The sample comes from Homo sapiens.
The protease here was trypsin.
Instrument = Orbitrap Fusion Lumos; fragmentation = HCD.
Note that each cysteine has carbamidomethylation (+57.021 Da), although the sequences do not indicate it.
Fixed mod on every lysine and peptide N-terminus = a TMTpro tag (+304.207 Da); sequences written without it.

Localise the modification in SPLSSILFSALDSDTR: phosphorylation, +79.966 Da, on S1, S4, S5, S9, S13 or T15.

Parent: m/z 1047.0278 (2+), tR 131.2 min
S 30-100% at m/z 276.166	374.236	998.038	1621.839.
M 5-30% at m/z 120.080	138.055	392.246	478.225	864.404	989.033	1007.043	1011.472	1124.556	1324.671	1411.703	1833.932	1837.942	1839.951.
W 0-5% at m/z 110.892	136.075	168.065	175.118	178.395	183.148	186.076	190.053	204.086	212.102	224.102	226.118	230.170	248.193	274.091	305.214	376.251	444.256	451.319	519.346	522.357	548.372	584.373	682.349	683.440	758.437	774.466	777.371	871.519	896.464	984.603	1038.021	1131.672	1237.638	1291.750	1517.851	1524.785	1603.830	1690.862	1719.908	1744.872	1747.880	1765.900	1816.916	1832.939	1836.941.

So it is S1: S[Phospho]PLSSILFSALDSDTR. The observation of y13 at 1411.703, y14 at 1524.785 and y15 at 1621.839 is consistent with S1 and inconsistent with S4. S1 fits y12 at 1324.671, y13 at 1411.703 and y15 at 1621.839; the alternative, S5, fails to. The ions y10 at 1124.556, y13 at 1411.703 and y15 at 1621.839 fit S1 and not S9.

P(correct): 99%
What each peak is: 120.080 (imm. F), 175.118 (y1), 276.166 (y2), 305.214 (whole tag), 478.225 (y4), 584.373 (b3-H3PO4), 682.349 (b3), 758.437 (b5-H3PO4), 777.371 (y7), 864.404 (y8), 871.519 (b6-H3PO4), 984.603 (b7-H3PO4), 998.038 (parent-H3PO4++), 1011.472 (y9), 1038.021 (parent-H2O++), 1124.556 (y10), 1131.672 (b8-H3PO4), 1237.638 (y11), 1324.671 (y12), 1411.703 (y13), 1517.851 (b12-H3PO4), 1524.785 (y14), 1603.830 (y15-H2O), 1621.839 (y15), 1719.908 (b14-H3PO4)